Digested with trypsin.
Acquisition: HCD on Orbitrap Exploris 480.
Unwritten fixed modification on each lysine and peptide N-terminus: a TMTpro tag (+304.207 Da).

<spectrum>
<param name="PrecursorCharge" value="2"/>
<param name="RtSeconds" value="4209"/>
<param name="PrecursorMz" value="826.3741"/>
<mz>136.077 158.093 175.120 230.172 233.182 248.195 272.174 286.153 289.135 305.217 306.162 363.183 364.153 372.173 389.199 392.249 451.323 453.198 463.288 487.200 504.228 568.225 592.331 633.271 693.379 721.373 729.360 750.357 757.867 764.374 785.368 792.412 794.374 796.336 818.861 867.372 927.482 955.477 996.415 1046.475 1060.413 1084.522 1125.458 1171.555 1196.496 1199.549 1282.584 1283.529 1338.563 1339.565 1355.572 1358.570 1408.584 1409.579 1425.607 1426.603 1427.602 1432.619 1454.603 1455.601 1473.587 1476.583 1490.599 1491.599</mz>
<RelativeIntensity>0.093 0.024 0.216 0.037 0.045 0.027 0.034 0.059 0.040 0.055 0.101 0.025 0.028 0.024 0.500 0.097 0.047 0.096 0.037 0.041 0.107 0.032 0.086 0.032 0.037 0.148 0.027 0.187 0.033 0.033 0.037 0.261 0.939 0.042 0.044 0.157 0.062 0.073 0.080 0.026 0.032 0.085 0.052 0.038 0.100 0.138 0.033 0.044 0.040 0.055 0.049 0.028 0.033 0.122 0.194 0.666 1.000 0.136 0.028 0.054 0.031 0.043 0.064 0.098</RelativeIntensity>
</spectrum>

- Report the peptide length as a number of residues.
  A total of 11 residues.

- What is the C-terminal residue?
  Residue: arginine (R).

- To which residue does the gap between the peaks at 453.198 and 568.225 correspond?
  That is a gap of 115.027, so it matches aspartate (D) (residue mass 115.027).

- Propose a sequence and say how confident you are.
  SAEEAYEDM[+15.9949]MR - confident, 98%

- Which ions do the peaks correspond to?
  136.077 [Y immonium], 158.093 [y1-NH3], 175.120 [y1], 289.135 [y2-NH3], 305.217 [whole tag], 306.162 [y2], 364.153 [internal EAY], 389.199 [y3-CH4SO], 392.249 [b1], 453.198 [y3], 463.288 [b2], 504.228 [y4-CH4SO], 568.225 [y4], 592.331 [b3], 633.271 [y5-CH4SO], 693.379 [a4], 721.373 [b4], 792.412 [b5], 794.374 [p-CH4SO^2+], 796.336 [y6-CH4SO], 867.372 [y7-CH4SO], 927.482 [a6], 955.477 [b6], 996.415 [y8-CH4SO], 1060.413 [y8], 1084.522 [b7], 1125.458 [y9-CH4SO], 1171.555 [a8], 1196.496 [y10-CH4SO], 1199.549 [b8], 1282.584 [b9-CH4SO]

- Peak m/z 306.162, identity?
  m/z 306.162 is labelled y2, which refers to the last 2 residues (MR), charge 1+.

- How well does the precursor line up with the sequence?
  The m/z calculates to 826.3668, so the error is +8.9 ppm.